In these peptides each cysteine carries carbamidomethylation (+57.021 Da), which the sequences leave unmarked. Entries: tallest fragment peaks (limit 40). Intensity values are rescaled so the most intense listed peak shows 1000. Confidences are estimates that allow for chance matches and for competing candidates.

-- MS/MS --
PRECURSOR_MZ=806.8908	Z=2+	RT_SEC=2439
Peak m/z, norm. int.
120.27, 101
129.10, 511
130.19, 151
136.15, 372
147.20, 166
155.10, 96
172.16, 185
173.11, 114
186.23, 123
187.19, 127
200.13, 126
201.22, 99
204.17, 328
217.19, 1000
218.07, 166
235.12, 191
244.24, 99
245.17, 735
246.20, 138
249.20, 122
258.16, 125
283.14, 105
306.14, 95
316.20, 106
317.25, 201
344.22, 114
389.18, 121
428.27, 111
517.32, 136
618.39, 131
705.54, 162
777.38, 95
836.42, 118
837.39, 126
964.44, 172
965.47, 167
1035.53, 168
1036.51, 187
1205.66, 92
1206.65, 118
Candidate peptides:
  MLVSM[Oxidation]AGAMSTAEIGK - 99%
Mods: oxidation on M5; Elemental formula: C66H117N17O23S3; Monoisotopic mass: 1611.7670 Da; Error: +0.0 ppm; Explained intensity: 59%
Annotation: 147.20 [y1]; 204.17 [y2]; 317.25 [y3]; 517.32 [y5]; 618.39 [y6]; 705.54 [y7]; 836.42 [y8]; 964.44 [y10]; 1035.53 [y11]; 245.17 [b2]; 344.22 [b3]; 777.38 [b8]; 129.10 [y1-H2O]; 186.23 [y2-H2O]; 187.19 [y2-NH3]; 428.27 [y4-H2O]; 217.19 [a2]; 316.20 [a3]

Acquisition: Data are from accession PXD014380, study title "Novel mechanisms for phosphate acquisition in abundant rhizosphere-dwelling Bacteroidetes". This sample is of Flavobacterium sp. 316 origin. Experimental condition: strain: DSM2064 (UW101); treatment: phosphate replete; dose: 1.4 mM KH2PO4; medium: Minimal A medium with glucose. The protease here was trypsin. Recorded on Orbitrap Fusion ETD. Fragment tolerance: 0.5 m/z.